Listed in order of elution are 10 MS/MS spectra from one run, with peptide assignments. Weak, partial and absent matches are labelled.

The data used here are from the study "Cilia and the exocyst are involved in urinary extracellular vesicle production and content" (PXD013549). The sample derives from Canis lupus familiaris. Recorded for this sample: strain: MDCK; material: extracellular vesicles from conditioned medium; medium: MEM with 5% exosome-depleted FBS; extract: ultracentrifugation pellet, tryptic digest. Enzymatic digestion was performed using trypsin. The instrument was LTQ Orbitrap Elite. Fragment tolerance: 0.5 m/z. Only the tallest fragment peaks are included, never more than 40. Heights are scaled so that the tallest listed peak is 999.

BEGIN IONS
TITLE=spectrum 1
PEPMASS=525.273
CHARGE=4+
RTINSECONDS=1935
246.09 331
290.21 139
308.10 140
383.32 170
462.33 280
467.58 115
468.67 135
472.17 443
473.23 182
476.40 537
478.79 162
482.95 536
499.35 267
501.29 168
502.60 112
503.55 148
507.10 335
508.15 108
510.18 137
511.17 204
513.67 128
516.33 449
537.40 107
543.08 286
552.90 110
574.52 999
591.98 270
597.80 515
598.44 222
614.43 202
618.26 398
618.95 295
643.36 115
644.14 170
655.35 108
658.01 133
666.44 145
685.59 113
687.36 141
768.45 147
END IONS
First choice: GLHHSAGPH(+57.02)PPGKGPAAPEAR (35%); GLHH(+57.02)SAGPHPPGKGPAAPEAR (30%); (+57.02)-GLHHSAGPHPPGKGPAAPEAR (10%); GLH(+57.02)HSAGPHPPGKGPAAPEAR (10%)
Same sequence; the site is what is uncertain.
Neutral mass: 2097.063 Da
Fragment assignments (top candidate):
* 246.09 = y(2)
* 472.17 = y(4)
* 614.43 = y(6)
* 768.45 = y(8)
* 574.52 = y(12)(2+)
* 383.32 = y(12)(3+)
* 597.80 = y(18)(3+)
* 308.10 = b(3)
* 476.40 = b(9)(2+)
* 618.26 = b(19)(3+)
* 290.21 = b(3)-H2O
* 543.08 = y(5) or b(17)(3+)
* 473.23 = y(4)+i

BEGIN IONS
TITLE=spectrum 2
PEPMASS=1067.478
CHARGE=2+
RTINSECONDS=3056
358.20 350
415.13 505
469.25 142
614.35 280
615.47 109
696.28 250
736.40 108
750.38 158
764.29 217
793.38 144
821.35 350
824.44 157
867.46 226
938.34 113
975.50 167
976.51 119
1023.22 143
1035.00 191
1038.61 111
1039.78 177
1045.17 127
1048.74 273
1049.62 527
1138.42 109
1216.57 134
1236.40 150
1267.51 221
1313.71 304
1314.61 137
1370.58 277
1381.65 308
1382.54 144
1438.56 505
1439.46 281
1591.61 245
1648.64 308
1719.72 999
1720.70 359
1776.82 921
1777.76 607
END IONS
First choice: (+57.02)-RC(+57.02)ESC(+57.02)APGYEGNPIQPGGK (60%); RC(+57.02)E(+57.02)SC(+57.02)APGYEGNPIQPGGK (15%)
Same sequence; the site is what is uncertain.
Neutral mass: 2132.941 Da
Fragment assignments (top candidate):
* 358.20 = y(4)
* 696.28 = y(7)
* 867.46 = y(9)
* 1216.57 = y(12)
* 1313.71 = y(13)
* 750.38 = b(5)
* 821.35 = b(6)
* 975.50 = b(8)
* 1138.42 = b(9)
* 1267.51 = b(10)
* 1438.56 = b(12)
* 1648.64 = b(14)
* 1776.82 = b(15)
* 469.25 = y(5)-NH3
* 793.38 = a(6)
* 976.51 = b(8)+i
* 1314.61 = y(13)+i
* 1439.46 = b(12)+i
* 1777.76 = b(15)+i

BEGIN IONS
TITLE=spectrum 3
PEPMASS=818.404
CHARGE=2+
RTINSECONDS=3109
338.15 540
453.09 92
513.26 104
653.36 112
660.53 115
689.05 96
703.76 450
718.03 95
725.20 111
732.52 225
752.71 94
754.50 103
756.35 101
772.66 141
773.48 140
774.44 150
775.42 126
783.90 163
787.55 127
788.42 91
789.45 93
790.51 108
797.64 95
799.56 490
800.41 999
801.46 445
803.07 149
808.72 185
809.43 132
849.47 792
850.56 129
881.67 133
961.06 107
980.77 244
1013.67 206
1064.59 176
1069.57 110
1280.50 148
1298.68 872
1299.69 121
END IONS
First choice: (+57.02)-GDSPASSKPVSIDYR (50%); GD(+57.02)SPASSKPVSIDYR (15%)
Same sequence; the site is what is uncertain.
Neutral mass: 1634.793 Da
Fragment assignments (top candidate):
* 338.15 = y(2)
* 453.09 = y(3)
* 653.36 = y(5)
* 849.47 = y(7)
* 1064.59 = y(9)
* 660.53 = y(12)(2+)
* 703.76 = y(13)(2+)
* 1298.68 = b(13)
* 809.43 = precursor-H2O(2+)
* 850.56 = y(7)+i
* 1299.69 = b(13)+i

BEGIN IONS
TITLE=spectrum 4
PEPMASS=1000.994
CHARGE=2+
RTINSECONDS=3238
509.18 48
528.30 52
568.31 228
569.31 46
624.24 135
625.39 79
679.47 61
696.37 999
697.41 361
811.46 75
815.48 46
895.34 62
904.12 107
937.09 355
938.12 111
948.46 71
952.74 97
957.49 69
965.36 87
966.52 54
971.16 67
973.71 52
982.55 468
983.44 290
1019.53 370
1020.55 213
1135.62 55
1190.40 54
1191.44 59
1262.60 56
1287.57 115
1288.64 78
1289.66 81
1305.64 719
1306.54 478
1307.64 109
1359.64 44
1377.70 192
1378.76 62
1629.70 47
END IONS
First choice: PPAAATDTAADAHDPARPGAK (99%)
Modifications: none
Intensity explained: 76%
Neutral mass: 1999.973 Da
Fragment assignments:
* 528.30 = y(5)
* 696.37 = y(7)
* 811.46 = y(8)
* 948.46 = y(9)
* 1019.53 = y(10)
* 1377.70 = y(14)
* 904.12 = y(19)(2+)
* 952.74 = y(20)(2+)
* 509.18 = b(6)
* 624.24 = b(7)
* 982.55 = b(11)
* 1305.64 = b(14)
* 1629.70 = b(17)
* 815.48 = b(17)(2+)
* 679.47 = y(7)-NH3
* 1359.64 = y(14)-H2O
* 1287.57 = b(14)-H2O
* 697.41 = y(7)+i
* 983.44 = b(11)+i
* 1020.55 = y(10)+i
* 1288.64 = b(14)-H2O+i
* 1306.54 = b(14)+i
* 1378.76 = y(14)+i

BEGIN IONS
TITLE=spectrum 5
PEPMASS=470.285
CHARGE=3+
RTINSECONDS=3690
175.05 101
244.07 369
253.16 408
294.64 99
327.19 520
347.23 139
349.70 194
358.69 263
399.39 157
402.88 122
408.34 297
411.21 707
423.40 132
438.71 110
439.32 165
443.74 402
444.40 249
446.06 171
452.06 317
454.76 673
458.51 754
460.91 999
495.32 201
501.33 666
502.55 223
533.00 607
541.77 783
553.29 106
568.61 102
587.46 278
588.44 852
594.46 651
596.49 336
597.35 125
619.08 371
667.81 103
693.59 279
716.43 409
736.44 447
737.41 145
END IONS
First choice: (+57.02)-LRPGIVQSGGIVR (50%)
Neutral mass: 1407.833 Da
Fragment assignments:
* 175.05 = y(1)
* 444.40 = y(4)
* 501.33 = y(5)
* 588.44 = y(6)
* 294.64 = y(6)(2+)
* 716.43 = y(7)
* 358.69 = y(7)(2+)
* 408.34 = y(8)(2+)
* 541.77 = y(11)(2+)
* 327.19 = b(2)
* 594.46 = b(5)
* 693.59 = b(6)
* 347.23 = b(6)(2+)
* 411.21 = b(7)(2+)
* 454.76 = b(8)(2+)
* 568.61 = b(11)(2+)
* 399.39 = y(8)-H2O(2+)
* 446.06 = b(8)-H2O(2+)

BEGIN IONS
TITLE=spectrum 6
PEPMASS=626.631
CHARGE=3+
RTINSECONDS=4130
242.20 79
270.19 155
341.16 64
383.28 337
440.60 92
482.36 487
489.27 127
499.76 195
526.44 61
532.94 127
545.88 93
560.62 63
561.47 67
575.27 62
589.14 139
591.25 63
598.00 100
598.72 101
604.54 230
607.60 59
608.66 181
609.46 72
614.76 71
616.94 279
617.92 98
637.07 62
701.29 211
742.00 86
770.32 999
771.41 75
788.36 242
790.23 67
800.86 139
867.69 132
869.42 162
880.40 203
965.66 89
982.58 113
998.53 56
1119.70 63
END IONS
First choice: (+57.02)-HQGPC(+57.02)DQPLSPC(+57.02)LGVR (35%)
Neutral mass: 1876.871 Da
Fragment assignments:
* 604.54 = y(5)
* 788.36 = y(7)
* 998.53 = y(9)
* 499.76 = y(9)(2+)
* 637.07 = b(5)
* 880.40 = b(7)
* 440.60 = b(7)(2+)
* 489.27 = b(8)(2+)
* 545.88 = b(9)(2+)
* 589.14 = b(10)(2+)
* 701.29 = y(6) or y(12)(2+)
* 770.32 = y(7)-H2O or y(14)-NH3(2+)

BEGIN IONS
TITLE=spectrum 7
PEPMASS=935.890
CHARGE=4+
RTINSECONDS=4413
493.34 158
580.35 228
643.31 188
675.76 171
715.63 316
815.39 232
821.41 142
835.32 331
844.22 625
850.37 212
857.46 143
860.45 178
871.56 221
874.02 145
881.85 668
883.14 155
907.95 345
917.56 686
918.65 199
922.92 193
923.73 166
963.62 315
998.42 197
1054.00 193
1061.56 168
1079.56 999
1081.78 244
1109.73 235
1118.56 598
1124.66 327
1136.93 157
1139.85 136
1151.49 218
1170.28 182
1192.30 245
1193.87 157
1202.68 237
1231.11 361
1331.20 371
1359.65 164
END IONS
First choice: C(+57.02)QPGYHSLTEAGC(+57.02)RPC(+57.02)SC(+57.02)NPAGSIDEC(+57.02)NVETGR as its M+1 isotope (75%); C(+57.02)QPGYHSLTEAGC(+57.02)RPC(+57.02)SC(+57.02)N(+0.98)PAGSIDEC(+57.02)NVETGR (10%)
The extra dalton could be deamidation or an isotope peak.
Neutral mass: 3739.531 Da (M+1 peak)
Fragment assignments (top candidate):
* 835.32 = y(7)
* 1079.56 = y(9)
* 1192.30 = y(10)
* 1139.85 = y(20)(2+)
* 1151.49 = y(31)(3+)
* 1061.56 = b(18)(2+)
* 1118.56 = b(19)(2+)
* 1202.68 = b(21)(2+)
* 1231.11 = b(22)(2+)
* 1331.20 = b(24)(2+)
* 1170.28 = b(31)(3+)
* 850.37 = b(23)(3+) or y(23)-H2O(3+)

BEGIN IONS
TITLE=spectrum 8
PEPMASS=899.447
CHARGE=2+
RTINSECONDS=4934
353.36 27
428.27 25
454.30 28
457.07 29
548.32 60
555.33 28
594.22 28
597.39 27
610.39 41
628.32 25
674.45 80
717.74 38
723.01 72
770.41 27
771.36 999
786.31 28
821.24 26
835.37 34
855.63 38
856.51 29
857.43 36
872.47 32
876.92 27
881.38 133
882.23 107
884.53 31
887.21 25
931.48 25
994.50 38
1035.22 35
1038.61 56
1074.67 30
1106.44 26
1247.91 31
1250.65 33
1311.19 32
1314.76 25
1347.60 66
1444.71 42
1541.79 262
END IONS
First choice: (+57.02)-AKPPPPDEFVDC(+57.02)LQK (85%)
Modifications: carbamidomethylation on the N-terminus and carbamidomethylation on C12
Intensity explained: 60%
Neutral mass: 1796.879 Da
Fragment assignments:
* 1038.61 = y(8)
* 1347.60 = y(11)
* 674.45 = y(11)(2+)
* 1444.71 = y(12)
* 723.01 = y(12)(2+)
* 1541.79 = y(13)
* 771.36 = y(13)(2+)
* 835.37 = y(14)(2+)
* 628.32 = b(6)-NH3
* 872.47 = b(8)-NH3

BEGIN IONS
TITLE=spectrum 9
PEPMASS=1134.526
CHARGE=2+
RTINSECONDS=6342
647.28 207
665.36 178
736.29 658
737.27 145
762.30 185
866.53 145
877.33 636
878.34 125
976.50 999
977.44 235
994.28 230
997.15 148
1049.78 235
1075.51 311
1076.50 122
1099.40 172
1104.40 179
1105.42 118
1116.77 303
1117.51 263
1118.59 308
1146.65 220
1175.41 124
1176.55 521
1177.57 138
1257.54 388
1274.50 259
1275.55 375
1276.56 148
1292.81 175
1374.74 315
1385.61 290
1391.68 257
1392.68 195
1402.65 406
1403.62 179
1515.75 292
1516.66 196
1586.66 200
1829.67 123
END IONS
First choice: QFYDQALQQAVVDDEAN(+0.98)NAK (50%); QFYDQALQQAVVDDEANN(+0.98)AK (45%)
Same sequence; the site is what is uncertain.
Neutral mass: 2267.037 Da
Fragment assignments (top candidate):
* 647.28 = y(6)
* 762.30 = y(7)
* 877.33 = y(8)
* 976.50 = y(9)
* 1075.51 = y(10)
* 1146.65 = y(11)
* 1274.50 = y(12)
* 1402.65 = y(13)
* 1515.75 = y(14)
* 1586.66 = y(15)
* 997.15 = y(18)(2+)
* 866.53 = b(7)
* 1391.68 = b(12)
* 1257.54 = y(12)-NH3
* 1385.61 = y(13)-NH3
* 665.36 = b(5)-NH3
* 736.29 = b(6)-NH3
* 1104.40 = b(9)-H2O
* 1176.55 = b(10)-NH3
* 1275.55 = b(11)-NH3
* 737.27 = b(6)-NH3+i
* 878.34 = y(8)+i
* 1076.50 = y(10)+i
* 1177.57 = b(10)-NH3+i
* 1276.56 = b(11)-NH3+i
* 1392.68 = b(12)+i
* 1403.62 = y(13)+i
* 1516.66 = y(14)+i

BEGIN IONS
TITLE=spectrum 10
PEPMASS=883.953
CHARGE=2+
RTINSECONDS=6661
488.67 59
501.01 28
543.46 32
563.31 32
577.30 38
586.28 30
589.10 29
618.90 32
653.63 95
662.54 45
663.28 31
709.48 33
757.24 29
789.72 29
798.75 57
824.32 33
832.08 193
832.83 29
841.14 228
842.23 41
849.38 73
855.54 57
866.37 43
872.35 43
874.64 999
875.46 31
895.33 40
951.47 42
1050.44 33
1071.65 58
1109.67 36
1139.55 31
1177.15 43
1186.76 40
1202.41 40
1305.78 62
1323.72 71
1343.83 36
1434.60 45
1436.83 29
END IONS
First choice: (+57.02)-C(+57.02)LIHDGAAPISLEWK (70%)
Neutral mass: 1765.891 Da
Fragment assignments:
* 1071.65 = y(10)
* 1186.76 = y(11)
* 1323.72 = y(12)
* 1436.83 = y(13)
* 824.32 = b(7)
* 895.33 = b(8)
* 1434.60 = b(13)
* 855.54 = y(7)-NH3
* 563.31 = b(4)-H2O
* 653.63 = b(12)(2+) or y(12)-H2O(2+)
* 874.64 = precursor-H2O(2+)